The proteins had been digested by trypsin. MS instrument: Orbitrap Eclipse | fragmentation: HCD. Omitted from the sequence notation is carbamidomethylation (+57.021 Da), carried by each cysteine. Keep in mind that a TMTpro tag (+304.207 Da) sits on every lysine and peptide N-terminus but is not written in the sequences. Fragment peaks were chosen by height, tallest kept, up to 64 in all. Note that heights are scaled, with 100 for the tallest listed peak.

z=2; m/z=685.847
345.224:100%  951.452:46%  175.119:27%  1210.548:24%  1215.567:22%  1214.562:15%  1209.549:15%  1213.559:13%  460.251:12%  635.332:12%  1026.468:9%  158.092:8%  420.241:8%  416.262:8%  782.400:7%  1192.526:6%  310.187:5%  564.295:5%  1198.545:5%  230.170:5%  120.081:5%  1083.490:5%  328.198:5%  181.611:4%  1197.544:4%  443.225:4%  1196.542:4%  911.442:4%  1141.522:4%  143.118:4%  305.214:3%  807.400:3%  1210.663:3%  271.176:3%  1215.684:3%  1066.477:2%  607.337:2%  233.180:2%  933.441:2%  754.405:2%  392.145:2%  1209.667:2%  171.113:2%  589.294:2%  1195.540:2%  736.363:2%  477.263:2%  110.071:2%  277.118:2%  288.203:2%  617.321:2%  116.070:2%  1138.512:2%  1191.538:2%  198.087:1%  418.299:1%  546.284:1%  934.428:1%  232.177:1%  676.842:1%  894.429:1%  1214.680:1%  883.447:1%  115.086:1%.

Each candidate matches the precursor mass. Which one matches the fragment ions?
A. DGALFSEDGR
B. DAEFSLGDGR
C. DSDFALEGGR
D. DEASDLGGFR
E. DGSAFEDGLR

Answer: E

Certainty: very high
Ions assigned: 120.081: imm F | 143.118: GL-28 internal | 158.092: y_1-17 | 171.113: GL internal | 175.119: y_1 | 271.176: y_2-17 | 277.118: FE internal | 288.203: y_2 | 305.214: cleaved tag | 328.198: y_3-17 | 345.224: y_3 | 392.145: FED internal | 420.241: b_1 | 443.225: y_4-17 | 460.251: y_4 | 477.263: b_2 | 546.284: b_3-18 | 564.295: b_3 | 589.294: y_5 | 607.337: a_4 | 617.321: b_4-18 | 635.332: b_4 | 676.842: prec-18(2+) | 736.363: y_6 | 754.405: a_5 | 782.400: b_5 | 807.400: y_7 | 883.447: a_6 | 894.429: y_8 | 911.442: b_6 | 933.441: y_9-18 | 934.428: y_9-17 | 951.452: y_9 | 1026.468: b_7 | 1083.490: b_8